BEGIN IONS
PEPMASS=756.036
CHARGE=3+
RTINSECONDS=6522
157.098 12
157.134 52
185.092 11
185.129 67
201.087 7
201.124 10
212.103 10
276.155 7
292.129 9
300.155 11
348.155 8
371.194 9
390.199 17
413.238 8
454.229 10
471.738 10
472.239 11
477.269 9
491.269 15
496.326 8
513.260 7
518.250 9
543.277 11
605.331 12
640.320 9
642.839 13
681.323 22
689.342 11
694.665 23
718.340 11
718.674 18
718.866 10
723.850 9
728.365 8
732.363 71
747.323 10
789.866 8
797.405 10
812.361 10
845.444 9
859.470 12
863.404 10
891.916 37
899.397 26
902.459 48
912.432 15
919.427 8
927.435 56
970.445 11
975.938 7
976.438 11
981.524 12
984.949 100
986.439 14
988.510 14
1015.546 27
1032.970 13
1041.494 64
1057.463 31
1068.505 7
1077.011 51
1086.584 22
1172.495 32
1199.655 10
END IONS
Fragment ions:
y2 276.155
y3 390.199
y4 518.250
y5 681.323
y6 812.361
y7 899.397
y8 970.445
y9 1057.463
y10 1172.495
y13 2+ 789.866
y14 2+ 863.404
y15 2+ 891.916
y16 2+ 927.435
y17 2+ 984.949
y18 2+ 1041.494
y18 3+ 694.665
y19 2+ 1077.011
y19 3+ 718.340
b2 185.129
b4 413.238
b9 981.524
b9 2+ 491.269
b11 2+ 605.331
y17-H2O 2+ 975.938
y17-NH3 2+ 976.438
y18-NH3 2+ 1032.970
y19-NH3 2+ 1068.505
b12-NH3 2+ 640.320
b14-H2O 2+ 718.866
a2 157.134
internal YQ 292.129
internal AID 300.155
internal AIDA 371.194
y19 3+ 13C 718.674
Top hit: IAIDAGFRHIDSASMYQNEK
Match probability: 99%
Not ruled out: nothing close
Share of listed intensity explained: 65%
Cleavages seen: 17 of 19
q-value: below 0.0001
Protein match: Estradiol 17 beta-dehydrogenase 5 (Akr1c6, P70694)
Species: Mus musculus
Precursor neutral mass: 2265.086 Da
Residues the ladder does not order: R8-H9, E19-K20

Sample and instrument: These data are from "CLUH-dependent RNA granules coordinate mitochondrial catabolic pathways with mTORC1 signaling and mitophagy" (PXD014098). The sample was prepared from Mus musculus. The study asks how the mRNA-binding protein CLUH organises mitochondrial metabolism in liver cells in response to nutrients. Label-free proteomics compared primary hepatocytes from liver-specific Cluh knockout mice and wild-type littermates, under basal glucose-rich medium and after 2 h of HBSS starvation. Conditions of this sample: material: primary hepatocytes; genotype: liver-specific Cluh knockout. The peptides result from digestion with trypsin. Spectra from Q Exactive, fragmentation method HCD.